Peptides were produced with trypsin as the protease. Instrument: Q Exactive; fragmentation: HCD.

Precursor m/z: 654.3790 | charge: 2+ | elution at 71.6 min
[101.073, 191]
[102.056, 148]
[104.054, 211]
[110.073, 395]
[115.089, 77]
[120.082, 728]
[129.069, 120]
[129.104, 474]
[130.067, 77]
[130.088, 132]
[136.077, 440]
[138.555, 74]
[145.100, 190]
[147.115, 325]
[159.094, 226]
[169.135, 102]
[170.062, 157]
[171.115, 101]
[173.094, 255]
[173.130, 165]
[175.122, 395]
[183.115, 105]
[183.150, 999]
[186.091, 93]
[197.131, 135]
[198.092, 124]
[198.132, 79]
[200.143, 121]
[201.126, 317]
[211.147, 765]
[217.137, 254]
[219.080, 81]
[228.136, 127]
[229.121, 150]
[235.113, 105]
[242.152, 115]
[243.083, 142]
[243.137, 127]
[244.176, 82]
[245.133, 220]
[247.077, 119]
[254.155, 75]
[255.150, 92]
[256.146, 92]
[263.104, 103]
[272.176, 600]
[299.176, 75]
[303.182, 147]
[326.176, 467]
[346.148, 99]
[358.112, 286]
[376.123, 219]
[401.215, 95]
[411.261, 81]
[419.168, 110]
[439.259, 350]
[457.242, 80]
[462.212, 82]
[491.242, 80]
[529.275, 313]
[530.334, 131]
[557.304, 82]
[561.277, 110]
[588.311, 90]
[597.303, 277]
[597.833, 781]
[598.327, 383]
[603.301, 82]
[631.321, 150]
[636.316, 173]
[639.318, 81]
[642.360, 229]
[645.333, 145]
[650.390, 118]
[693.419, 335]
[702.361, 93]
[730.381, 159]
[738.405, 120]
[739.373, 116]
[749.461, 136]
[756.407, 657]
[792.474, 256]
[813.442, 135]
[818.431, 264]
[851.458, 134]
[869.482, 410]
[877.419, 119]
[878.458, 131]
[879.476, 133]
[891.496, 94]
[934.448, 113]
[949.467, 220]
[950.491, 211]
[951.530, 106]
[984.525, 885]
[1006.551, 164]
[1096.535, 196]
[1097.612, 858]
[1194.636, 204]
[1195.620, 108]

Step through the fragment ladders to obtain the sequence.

Precursor: m/z 654.3790; charge: 2+; neutral mass: 1306.743 Da.

y ladder from the C-terminus, baseline water + proton = 19.018:
y1 175.122: +156.104 = R
y2 272.176: +97.054 = P
y3 401.215: +129.039 = E
y4 529.275: +128.060 = Q
y5 642.360: +113.085 = L/I
y6 756.407: +114.047 = N
y7 869.482: +113.075 = L/I
y8 984.525: +115.043 = D
y9 1097.612: +113.087 = L/I
Going from the last y ion to the whole peptide (MH+): 210.14 = a mass that would fit L/I + P

b ions, from the N-terminus, starting at a proton (1.007):
b2 211.147: +210.140 = a mass that would fit L/I + P
b4 439.259: +228.112 = a mass that would fit D + L/I, or E + V, or M + P

Result: (210.140 Da)LDLNLQEPR, incomplete where a mass is shown. Any L could be I.

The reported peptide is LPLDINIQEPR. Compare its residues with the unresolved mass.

LP accounts for the 210.140 gap (calc. 210.137).
Whole peptide: calculated 1306.725 Da, measured 1306.743.

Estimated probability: 99%
Peak assignments: 183.150 a2, 984.525 y8, 1097.612 y9, 597.833 y10++, 211.147 b2, 756.407 y6, 272.176 y2, 326.176 internal PLD, 869.482 y7, 175.122 y1, 439.259 b4, 529.275 y4, 642.360 y5, 1194.636 y10, 101.073 immonium Q, 102.056 immonium E, 851.458 y7-H2O, 738.405 y6-H2O, 739.373 y6-NH3, 401.215 y3, 255.150 y2-NH3, 411.261 a4